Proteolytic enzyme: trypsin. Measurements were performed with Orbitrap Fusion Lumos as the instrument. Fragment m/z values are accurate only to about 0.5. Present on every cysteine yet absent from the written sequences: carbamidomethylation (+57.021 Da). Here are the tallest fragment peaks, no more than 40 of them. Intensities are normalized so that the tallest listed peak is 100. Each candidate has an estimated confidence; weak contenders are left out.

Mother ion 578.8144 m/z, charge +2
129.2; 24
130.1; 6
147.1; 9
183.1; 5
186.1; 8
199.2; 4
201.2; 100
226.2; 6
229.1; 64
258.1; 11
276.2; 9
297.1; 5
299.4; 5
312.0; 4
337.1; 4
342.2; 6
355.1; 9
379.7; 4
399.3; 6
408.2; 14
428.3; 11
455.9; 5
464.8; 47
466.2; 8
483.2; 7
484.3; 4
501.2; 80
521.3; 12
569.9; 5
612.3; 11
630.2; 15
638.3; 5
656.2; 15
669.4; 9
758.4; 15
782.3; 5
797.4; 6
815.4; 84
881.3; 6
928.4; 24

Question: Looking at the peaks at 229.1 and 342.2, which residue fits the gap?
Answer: Here the gap is 113.1, a match for leucine or isoleucine (L/I) with its residue mass of 113.1.

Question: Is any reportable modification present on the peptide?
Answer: None.

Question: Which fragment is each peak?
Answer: 147.1 y1, 276.2 y2, 501.2 y4, 630.2 y5, 758.4 y6, 379.7 y6++, 815.4 y7, 408.2 y7++, 928.4 y8, 464.8 y8++, 521.3 y9++, 229.1 b2, 342.2 b3, 656.2 b6, 129.2 y1-H2O, 258.1 y2-H2O, 483.2 y4-H2O, 612.3 y5-H2O, 797.4 y7-H2O, 638.3 b6-H2O, 201.2 a2, 569.9 precursor-H2O++

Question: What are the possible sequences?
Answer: DLLGKEPQEK
Est. probability: 0.99
Not ruled out: none

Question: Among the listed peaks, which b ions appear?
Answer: b2, b3 and b6.

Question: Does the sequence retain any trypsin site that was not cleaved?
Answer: Uncut after K5; total 1.